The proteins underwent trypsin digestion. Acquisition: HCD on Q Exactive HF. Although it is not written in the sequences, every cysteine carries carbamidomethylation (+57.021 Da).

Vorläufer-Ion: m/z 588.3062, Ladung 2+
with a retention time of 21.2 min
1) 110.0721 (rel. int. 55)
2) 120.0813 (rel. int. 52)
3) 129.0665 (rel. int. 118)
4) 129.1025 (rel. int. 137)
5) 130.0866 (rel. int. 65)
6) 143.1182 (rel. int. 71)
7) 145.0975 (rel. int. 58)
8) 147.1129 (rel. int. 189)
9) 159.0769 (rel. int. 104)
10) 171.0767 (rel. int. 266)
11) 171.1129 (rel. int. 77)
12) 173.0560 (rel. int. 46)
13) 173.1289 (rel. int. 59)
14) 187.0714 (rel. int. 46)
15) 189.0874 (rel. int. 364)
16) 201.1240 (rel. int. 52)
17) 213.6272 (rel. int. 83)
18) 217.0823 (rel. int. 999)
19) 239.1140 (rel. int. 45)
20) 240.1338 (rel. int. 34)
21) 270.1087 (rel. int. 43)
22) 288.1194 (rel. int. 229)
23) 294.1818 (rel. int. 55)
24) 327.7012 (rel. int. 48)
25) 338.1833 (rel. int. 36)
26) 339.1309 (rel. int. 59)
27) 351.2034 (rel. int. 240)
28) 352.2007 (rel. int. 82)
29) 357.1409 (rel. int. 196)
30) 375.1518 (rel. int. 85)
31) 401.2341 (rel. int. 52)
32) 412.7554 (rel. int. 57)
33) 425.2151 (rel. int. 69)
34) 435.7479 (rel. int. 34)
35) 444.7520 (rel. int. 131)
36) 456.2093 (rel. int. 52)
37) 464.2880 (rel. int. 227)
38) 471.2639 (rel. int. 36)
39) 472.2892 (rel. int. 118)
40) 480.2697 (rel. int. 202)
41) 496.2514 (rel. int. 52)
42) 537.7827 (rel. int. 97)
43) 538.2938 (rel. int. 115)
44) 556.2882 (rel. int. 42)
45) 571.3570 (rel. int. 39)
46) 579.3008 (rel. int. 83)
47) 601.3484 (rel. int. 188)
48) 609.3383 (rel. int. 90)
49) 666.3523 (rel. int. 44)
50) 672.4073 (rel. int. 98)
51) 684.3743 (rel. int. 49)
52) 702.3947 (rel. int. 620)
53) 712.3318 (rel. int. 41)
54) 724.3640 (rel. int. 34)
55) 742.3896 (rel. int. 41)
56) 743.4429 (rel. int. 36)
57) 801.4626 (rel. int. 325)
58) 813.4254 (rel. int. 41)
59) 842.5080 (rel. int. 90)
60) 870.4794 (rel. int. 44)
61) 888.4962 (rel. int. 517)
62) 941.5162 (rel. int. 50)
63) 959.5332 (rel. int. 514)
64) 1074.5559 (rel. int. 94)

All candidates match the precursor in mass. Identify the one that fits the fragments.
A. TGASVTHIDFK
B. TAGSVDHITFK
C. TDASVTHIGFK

C

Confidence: 0.99
Peak identities: 110.07 (Imm-H), 120.08 (Imm-F), 129.10 (y1-18), 130.09 (y1-17), 143.12 (int(IG-28)), 147.11 (y1), 159.08 (int(AS)), 171.11 (int(IG)), 173.13 (int(VT-28)), 187.07 (int(DA)), 189.09 (a2), 201.12 (int(VT)), 217.08 (b2), 239.11 (int(TH)), 270.11 (b3-18), 288.12 (b3), 294.18 (y2), 338.18 (int(VTH)), 351.20 (y3), 352.20 (int(THI)), 357.14 (b4-18), 375.15 (b4), 401.23 (y7^2), 425.22 (int(SVTH)), 435.75 (y8-18^2), 444.75 (y8^2), 456.21 (b5-18), 464.29 (y4), 471.26 (y9-18^2), 480.27 (y9^2), 537.78 (y10^2), 579.30 (parent-18^2), 601.35 (y5), 702.39 (y6), 712.33 (b7), 801.46 (y7), 870.48 (y8-18), 888.50 (y8), 941.52 (y9-18), 959.53 (y9), 1074.56 (y10)